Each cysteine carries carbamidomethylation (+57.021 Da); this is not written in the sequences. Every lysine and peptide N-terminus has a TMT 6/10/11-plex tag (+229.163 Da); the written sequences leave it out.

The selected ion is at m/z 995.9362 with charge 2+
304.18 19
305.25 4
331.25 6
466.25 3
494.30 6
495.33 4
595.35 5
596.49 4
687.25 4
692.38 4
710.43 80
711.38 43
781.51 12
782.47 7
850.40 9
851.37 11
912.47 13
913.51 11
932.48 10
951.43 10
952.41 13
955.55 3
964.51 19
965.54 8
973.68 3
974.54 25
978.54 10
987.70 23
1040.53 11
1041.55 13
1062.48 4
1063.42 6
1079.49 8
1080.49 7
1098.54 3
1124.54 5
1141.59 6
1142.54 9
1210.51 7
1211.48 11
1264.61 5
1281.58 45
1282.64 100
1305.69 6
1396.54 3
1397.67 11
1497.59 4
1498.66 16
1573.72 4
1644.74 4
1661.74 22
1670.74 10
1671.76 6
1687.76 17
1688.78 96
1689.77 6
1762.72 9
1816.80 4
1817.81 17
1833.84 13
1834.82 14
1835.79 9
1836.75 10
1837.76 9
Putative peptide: TYTDAMQTYNGN[-17.0265]DER
How sure: 35%
Alternative assignments: TYTDAMQTYN[-17.0265]GNDER (35%); anything else (30%)
The peaks do not settle the modification site.
Neutral mass: 1989.858 Da
Peak identities under the best match: 304.18 y2, 331.25 b1, 466.25 a2, 494.30 b2, 595.35 b3, 687.25 y6, 692.38 b4-H2O, 710.43 b4, 711.38 b4 13C, 781.51 b5, 782.47 b5 13C, 850.40 y7, 912.47 b6, 951.43 y8, 1040.53 b7, 1062.48 y9-NH3, 1079.49 y9, 1124.54 b8-NH3, 1141.59 b8, 1210.51 y10, 1264.61 y11-NH3, 1281.58 y11, 1396.54 y12, 1497.59 y13, 1670.74 b13-NH3, 1671.76 b13-NH3 13C, 1687.76 b13, 1816.80 b14

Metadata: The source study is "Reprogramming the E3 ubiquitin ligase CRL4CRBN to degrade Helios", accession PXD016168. This sample is of Homo sapiens origin. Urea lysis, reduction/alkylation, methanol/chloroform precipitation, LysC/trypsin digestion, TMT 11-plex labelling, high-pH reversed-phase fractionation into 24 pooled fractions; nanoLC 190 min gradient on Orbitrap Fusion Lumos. Experimental condition: run type: fraction series; strain: Jurkat; material: cells; health: T-cell acute lymphoblastic leukemia cell line; time: 4 hours; tmt channels: vehicle (DMSO) x3, ALV1 1 µM, ALV2 1 µM; fraction: 22. Digestion: trypsin. Measured on Orbitrap Fusion Lumos (CID). The fragment scans are low resolution (about ±0.5 m/z).